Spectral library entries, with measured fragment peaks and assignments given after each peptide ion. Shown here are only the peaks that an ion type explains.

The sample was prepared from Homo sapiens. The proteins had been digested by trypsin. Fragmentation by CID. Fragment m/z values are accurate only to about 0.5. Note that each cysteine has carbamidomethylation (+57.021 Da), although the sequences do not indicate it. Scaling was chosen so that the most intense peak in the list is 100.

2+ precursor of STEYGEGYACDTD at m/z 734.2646
300.18 6 b_3-H2O
318.18 7 b_3
350.14 7 y_3
453.20 6 a_4
463.23 7 b_4-H2O
481.23 26 b_4
492.20 7 y_4-H2O
510.22 38 y_4
538.28 4 b_5
563.29 9 y_5-H2O
581.23 71 y_5
582.25 10 y_5 isotope
649.33 18 b_6-H2O
650.20 5 b_6-H2O isotope
706.45 4 b_7-H2O
724.32 8 b_7
725.38 66 parent-H2O^2
744.30 8 y_6
783.23 7 y_7-H2O
801.31 100 y_7
802.30 15 y_7 isotope
869.33 17 b_8-H2O
887.37 86 b_8
888.33 17 b_8 isotope
930.33 11 y_8
940.40 8 b_9-H2O
958.44 50 b_9
959.43 10 b_9 isotope
969.31 7 y_9-H2O
987.35 70 y_9
988.34 15 y_9 isotope
1090.53 5 a_10
1118.47 20 b_10
1150.42 22 y_10
1151.48 5 y_10 isotope
1233.47 7 b_11
Confidence: 99%